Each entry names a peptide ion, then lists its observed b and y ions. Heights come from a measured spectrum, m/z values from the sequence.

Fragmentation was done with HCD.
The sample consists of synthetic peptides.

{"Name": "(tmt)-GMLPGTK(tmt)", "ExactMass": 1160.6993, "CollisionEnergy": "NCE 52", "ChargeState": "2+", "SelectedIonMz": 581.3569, "peaks": [[685.39, 10, "b5"], [631.40, 170, "y4"], [534.34, 70, "y3"], [531.32, 110, "b3"], [418.23, 749, "b2"], [376.28, 160, "y1"], [287.19, 999, "b1"]]}

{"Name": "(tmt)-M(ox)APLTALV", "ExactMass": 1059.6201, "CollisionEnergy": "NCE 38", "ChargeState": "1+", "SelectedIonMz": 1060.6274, "peaks": [[943.55, 30, "b7"], [830.46, 90, "b6"], [759.43, 180, "b5"], [684.43, 30, "y7"], [658.38, 160, "b4"], [613.39, 120, "y6"], [545.30, 90, "b3"], [448.24, 549, "b2"], [403.26, 20, "y4"], [377.21, 999, "b1"], [231.17, 110, "y2"]]}

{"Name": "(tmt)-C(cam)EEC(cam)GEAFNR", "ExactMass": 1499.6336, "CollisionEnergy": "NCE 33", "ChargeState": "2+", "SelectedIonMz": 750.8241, "peaks": [[1326.53, 333, "b9"], [1212.49, 333, "b8"], [1111.45, 333, "y9"], [1065.42, 666, "b7"], [994.38, 999, "b6"], [982.40, 333, "y8"], [853.36, 666, "y7"], [808.32, 333, "b4"], [648.29, 666, "b3"], [519.24, 666, "b2"], [507.27, 999, "y4"], [390.20, 666, "b1"], [175.12, 999, "y1"]]}